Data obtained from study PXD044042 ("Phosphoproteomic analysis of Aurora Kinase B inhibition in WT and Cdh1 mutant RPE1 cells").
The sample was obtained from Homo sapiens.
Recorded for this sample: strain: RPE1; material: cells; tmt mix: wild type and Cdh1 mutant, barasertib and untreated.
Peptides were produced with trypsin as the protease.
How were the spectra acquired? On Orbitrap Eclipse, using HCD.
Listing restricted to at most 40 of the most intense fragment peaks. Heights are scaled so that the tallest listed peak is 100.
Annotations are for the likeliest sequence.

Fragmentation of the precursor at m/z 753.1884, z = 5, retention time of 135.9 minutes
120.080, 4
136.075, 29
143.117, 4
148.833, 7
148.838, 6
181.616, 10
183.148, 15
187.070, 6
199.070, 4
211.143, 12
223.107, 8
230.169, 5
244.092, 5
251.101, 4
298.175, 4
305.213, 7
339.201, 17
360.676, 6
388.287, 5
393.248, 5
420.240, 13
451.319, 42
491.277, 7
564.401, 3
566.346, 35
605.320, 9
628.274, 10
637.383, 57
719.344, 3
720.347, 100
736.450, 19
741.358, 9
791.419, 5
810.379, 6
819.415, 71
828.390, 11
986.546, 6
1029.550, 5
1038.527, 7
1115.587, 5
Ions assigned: 451.319 = y_1; 566.346 = y_2; 637.383 = y_3; 736.450 = y_4; 986.546 = y_6; 1115.587 = y_7; 420.240 = b_1; 491.277 = b_2; 605.320 = b_3; 720.347 = b_4; 819.415 = b_5; 1029.550 = b_7; 791.419 = a_5; 183.148 = int. PI-CO; 187.070 = int. GE; 211.143 = int. PI; 223.107 = int. SY-CO; 244.092 = int. GEG; 251.101 = int. SY; 298.175 = int. ISP; 339.201 = int. PIQ; 628.274 = int. PIQC[+57.0215]E; 741.358 = int. PIQC[+57.0215]EI; 136.075 = immonium Y; 305.213 = cleaved tag
Top candidate: [+304.2071]-DANDVPIQC[+57.0215]EISPLISYAGEGLESYVADK[+304.2071] (90%)
Modified residues: a TMTpro tag on the N-terminus, carbamidomethylation on C9 and a TMTpro tag on K29; Theoretical neutral mass: 3760.9003 Da; Error: +1.4 ppm; Explained intensity: 85%; Backbone bonds with an ion: 12 of 28; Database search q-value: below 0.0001; Protein: UDP-N-acetylhexosamine pyrophosphorylase (UAP1, Q16222); Order not shown by the fragments: P6-I7, Q8-L22, S24-Y25